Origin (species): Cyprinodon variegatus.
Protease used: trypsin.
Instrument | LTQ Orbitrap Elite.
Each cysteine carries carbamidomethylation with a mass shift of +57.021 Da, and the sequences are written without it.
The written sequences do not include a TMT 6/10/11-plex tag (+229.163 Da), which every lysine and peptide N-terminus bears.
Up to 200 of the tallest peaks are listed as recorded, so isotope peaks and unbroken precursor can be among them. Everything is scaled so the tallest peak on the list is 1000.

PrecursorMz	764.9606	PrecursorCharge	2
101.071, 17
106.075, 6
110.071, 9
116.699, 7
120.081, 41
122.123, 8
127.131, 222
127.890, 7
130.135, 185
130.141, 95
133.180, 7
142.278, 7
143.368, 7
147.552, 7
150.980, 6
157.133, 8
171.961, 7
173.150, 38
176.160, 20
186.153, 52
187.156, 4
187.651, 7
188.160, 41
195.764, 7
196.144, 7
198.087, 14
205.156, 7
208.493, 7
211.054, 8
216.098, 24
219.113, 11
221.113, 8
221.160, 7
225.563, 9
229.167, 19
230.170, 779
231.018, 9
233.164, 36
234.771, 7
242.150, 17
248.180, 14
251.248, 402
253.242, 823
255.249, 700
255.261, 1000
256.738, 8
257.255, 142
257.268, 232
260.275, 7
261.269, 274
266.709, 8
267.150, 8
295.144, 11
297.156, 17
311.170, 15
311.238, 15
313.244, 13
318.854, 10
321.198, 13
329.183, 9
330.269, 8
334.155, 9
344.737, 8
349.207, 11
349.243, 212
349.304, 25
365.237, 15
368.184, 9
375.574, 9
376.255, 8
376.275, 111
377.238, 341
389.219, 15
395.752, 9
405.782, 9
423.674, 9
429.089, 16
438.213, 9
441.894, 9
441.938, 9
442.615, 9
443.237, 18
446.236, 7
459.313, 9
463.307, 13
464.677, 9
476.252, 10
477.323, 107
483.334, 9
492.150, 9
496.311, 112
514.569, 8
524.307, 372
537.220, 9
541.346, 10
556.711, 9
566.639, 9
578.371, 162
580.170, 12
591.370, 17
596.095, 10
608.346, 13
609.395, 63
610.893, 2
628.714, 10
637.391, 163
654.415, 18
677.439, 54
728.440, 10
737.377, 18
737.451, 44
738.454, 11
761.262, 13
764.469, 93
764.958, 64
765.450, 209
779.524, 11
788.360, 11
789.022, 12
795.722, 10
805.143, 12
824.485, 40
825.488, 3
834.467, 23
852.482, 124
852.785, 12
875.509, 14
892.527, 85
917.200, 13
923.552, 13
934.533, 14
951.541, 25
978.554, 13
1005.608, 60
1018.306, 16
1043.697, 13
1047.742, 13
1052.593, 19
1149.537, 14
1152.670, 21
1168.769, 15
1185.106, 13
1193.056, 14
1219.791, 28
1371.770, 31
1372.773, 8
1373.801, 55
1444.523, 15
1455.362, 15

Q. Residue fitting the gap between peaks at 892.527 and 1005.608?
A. Difference 113.081, in line with leucine or isoleucine (L/I) (residue mass 113.084).

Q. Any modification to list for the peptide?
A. No reportable modification.

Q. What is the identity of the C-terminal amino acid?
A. Lysine, i.e. K.

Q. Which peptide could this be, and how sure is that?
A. FFIQSVTTK
Match probability: 0.99

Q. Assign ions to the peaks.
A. 101.071 is imm(Q); 120.081 is imm(F); 127.131 is reporter; 130.135 is reporter; 130.141 is reporter; 230.170 is intact tag; 311.170 is internal IQS-H2O; 329.183 is internal IQS; 349.243 is a1; 376.275 is y1; 377.238 is b1; 389.219 is internal FIQ; 459.313 is y2-H2O; 476.252 is internal FIQS; 477.323 is y2; 496.311 is a2; 524.307 is b2; 578.371 is y3; 609.395 is a3; 637.391 is b3; 677.439 is y4; 764.958 is parent++; 824.485 is a5; 825.488 is a5 M+1; 834.467 is b5-H2O; 852.482 is b5; 875.509 is y6-NH3; 892.527 is y6; 923.552 is a6; 951.541 is b6; 1005.608 is y7; 1052.593 is b7

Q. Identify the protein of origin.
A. Thymidine phosphorylase (A0A3Q2EFP3), residues 24 to 32.